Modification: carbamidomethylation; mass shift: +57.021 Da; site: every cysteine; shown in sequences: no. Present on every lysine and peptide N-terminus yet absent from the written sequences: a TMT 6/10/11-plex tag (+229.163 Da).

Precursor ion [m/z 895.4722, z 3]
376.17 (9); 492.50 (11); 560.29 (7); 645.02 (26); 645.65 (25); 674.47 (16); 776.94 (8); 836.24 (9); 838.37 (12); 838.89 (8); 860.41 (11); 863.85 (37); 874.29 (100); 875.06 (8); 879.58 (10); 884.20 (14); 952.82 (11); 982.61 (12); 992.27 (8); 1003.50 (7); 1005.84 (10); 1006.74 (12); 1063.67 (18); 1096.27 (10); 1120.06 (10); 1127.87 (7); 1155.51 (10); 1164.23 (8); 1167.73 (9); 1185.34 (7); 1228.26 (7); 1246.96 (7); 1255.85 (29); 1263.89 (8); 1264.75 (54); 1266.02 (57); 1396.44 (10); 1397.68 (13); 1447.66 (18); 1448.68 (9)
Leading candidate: SNGAYNIFANDRESIENLAK
Confidence: 0.99
Calculated mass: 2683.3971 Da | Explained intensity: 22% | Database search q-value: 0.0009 | From protein: Nidogen-1 (Nid1, P10493) | Protein positions: 232-251 | Residues the ladder does not order: S1-N2, G3-A4, Y5-N6, I7-F8, A9-D11, S14-E16, L18-A19
Explained peaks: y_1 at 376.17 | y_3 at 560.29 | y_4 at 674.47 | y_7 at 1003.50 | y_9(2+) at 645.02 | y_16(2+) at 1063.67 | y_18(2+) at 1127.87 | b_6 at 836.24 | b_8 at 1096.27 | b_11 at 1396.44 | b_12(2+) at 776.94 | b_16(2+) at 1005.84 | b_19(2+) at 1155.51

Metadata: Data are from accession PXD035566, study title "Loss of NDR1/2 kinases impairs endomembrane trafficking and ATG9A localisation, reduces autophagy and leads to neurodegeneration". The sample was obtained from Mus musculus. The protease used was trypsin. The instrument in this experiment was Orbitrap Eclipse; ions were fragmented by CID. The fragment scans are low resolution (about ±0.5 m/z).